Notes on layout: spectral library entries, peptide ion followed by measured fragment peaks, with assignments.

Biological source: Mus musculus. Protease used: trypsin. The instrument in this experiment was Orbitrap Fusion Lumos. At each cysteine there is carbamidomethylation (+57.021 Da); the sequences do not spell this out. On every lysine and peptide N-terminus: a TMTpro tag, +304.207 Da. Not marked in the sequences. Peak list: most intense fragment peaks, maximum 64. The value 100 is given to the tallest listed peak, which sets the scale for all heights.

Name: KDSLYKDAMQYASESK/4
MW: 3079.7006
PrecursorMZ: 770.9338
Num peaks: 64
101.071 9 Q immonium
110.072 14
120.081 15
136.077 23 Y immonium
173.150 11
175.120 13
230.171 100
233.183 21
305.216 42 tag ion
388.289 16
392.249 10
426.778 22 b2 2+
433.274 19
434.258 22
451.322 72 y1
533.330 16
538.355 62 y2
546.361 35
552.372 15
588.357 35 b7 3+
612.039 29 b8 3+
646.399 14
655.719 22 b9 3+
661.396 12
665.458 12
667.398 28 y3
684.360 13
689.074 10
697.425 12
698.408 38 b10 3+
743.473 18
752.763 12 b11 3+
754.429 71 y4
761.440 23
780.475 19
803.967 15
804.479 21
825.470 56 y5
839.996 13
852.551 14 b2
876.470 31
882.041 14 b7 2+
895.505 11
905.507 14
906.025 11
966.533 11
969.548 15
970.034 15
975.877 16
988.529 35 y6
1008.596 12
1037.565 11
1047.102 10 b10 2+
1116.607 13 y7
1311.750 13
1368.770 10
1379.807 16
1380.680 14
1384.811 37
1385.250 11
1385.791 88
1386.259 19
1386.782 91
1387.748 33
Assignment confidence: 99%

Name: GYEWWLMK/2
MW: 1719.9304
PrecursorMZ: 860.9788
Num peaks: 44
110.072 14
120.082 31
125.389 10
136.077 13 Y immonium
159.093 40 W immonium
166.265 10
174.154 13
175.120 12
203.372 10
230.172 85
233.182 13
248.481 10
305.217 36 tag ion
362.238 37 b1
388.288 20
404.290 14
420.247 13
451.324 83 y1
497.310 35 a2
525.301 21 b2
551.283 14
564.294 69
582.365 38 y2
626.345 19 a3
627.357 12
635.380 14
654.346 100 b3
663.370 54
695.449 34 y3
748.447 12
776.451 25
796.434 12
812.434 34 a4
813.440 43
840.424 64 b4
881.532 24 y4
882.530 27 y4 isotope
998.506 30 a5
1026.511 22 b5
1027.517 40
1062.249 18
1140.612 16
1271.642 12
1566.856 25
Assignment confidence: 99%

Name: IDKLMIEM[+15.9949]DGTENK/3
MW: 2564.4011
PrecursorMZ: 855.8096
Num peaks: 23
110.574 24
123.562 24
169.911 28
207.115 29
230.172 97
233.180 22
305.217 62 tag ion
310.688 22
388.286 41
418.302 27 b1
451.322 100 y1
483.320 31 b3 2+
491.294 29
525.858 28
533.324 48 b2
539.862 49 b4 2+
565.366 26 y2
605.385 88 b5 2+
661.459 95
811.520 27
852.474 63 y5
958.621 43
1173.658 41
Assignment confidence: 98%